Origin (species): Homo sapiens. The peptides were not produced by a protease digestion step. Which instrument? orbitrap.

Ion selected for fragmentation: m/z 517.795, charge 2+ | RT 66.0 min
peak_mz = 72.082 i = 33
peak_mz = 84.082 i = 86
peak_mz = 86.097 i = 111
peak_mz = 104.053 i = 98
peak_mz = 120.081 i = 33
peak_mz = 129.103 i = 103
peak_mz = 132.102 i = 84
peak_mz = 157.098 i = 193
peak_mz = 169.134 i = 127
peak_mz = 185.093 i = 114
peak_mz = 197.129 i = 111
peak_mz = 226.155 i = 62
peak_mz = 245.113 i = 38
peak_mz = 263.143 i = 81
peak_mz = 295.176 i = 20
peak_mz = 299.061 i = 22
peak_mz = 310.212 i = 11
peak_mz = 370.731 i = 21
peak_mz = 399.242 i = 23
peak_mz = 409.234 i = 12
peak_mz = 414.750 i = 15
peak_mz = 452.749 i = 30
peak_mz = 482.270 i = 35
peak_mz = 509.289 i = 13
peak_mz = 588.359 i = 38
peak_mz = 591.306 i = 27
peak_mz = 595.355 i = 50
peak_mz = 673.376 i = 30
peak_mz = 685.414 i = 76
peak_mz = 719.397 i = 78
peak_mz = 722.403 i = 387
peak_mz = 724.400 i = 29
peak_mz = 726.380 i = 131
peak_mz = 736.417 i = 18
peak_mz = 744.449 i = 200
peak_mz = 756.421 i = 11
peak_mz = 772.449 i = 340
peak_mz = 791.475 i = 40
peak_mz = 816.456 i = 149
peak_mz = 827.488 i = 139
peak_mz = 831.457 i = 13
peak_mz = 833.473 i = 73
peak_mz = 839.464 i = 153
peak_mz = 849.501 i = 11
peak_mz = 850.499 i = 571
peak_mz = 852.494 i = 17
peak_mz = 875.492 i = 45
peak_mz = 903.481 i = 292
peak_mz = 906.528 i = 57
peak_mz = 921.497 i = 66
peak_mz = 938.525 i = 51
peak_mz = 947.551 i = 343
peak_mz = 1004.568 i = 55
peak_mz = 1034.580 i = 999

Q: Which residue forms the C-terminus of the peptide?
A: L/I, that is, leucine or isoleucine.

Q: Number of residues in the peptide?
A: It has 9 residues.

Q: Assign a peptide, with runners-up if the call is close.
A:
#1 SPKGRFVML - 0.99

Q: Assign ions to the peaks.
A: 1034.58 is precursor, 850.50 is y7, 722.40 is y6, 947.55 is y8, 772.45 is b7, 903.48 is b8, 744.45 is a7, 157.10 is a2, 185.09 is b2, 86.10 is immonium L/I, 104.05 is immonium M, 84.08 is immonium K-NH3, 132.10 is y1, 263.14 is y2, 685.41 is internal PKGRFV, 833.47 is y7-NH3, 226.16 is internal PK, 875.49 is a8, 72.08 is immonium V, 120.08 is immonium F, 673.38 is b6, 295.18 is b3-H2O

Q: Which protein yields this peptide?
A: F-box only protein 7 (FBXO7, Q9Y3I1), residues 406 to 414.

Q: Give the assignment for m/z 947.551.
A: The identity of the m/z 947.551 peak is y8: the last 8 residues (PKGRFVML), charge 1+.

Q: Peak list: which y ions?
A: y1, y2, y6, y7 and y8.